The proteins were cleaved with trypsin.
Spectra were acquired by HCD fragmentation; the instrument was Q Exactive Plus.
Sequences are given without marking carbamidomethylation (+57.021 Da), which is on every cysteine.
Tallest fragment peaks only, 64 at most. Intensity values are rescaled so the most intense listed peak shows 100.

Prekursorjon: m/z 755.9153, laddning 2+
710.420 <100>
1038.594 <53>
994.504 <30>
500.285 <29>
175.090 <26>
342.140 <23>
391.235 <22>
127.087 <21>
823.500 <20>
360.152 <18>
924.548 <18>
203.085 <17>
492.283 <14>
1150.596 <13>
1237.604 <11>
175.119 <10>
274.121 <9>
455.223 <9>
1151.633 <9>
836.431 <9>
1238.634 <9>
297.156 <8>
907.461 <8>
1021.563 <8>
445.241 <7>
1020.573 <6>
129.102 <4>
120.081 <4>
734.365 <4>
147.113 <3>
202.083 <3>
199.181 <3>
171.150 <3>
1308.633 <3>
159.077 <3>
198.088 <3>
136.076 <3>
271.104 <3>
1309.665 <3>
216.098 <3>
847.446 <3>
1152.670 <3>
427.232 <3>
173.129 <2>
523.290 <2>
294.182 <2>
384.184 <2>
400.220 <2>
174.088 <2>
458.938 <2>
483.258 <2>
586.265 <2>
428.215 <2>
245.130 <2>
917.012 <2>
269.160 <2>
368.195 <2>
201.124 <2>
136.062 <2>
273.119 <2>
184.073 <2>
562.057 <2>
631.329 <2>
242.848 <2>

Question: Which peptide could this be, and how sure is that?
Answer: ASNSINTLPLPVER
Est. probability: 99%
Also possible: none

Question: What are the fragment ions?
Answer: 159.08 -> b2, 173.13 -> int. SI-28, 174.09 -> int. SN-28, 175.12 -> y1, 184.07 -> int. SN-18, 198.09 -> int. NT-18, 201.12 -> int. SI, 202.08 -> int. SN, 216.10 -> int. NT, 273.12 -> b3, 342.14 -> b4-18, 360.15 -> b4, 455.22 -> b5-18, 483.26 -> y4-17, 500.29 -> y4, 710.42 -> y6, 823.50 -> y7, 924.55 -> y8, 1021.56 -> y9-17, 1038.59 -> y9
Probable second peptide in the scan: AMASGVSACLATPFK [z=2] - 147.11 -> y1, 203.09 -> b2, 274.12 -> b3, 294.18 -> y2, 391.24 -> y3, 492.28 -> y4, 836.43 -> y7, 994.50 -> y9, 1150.60 -> y11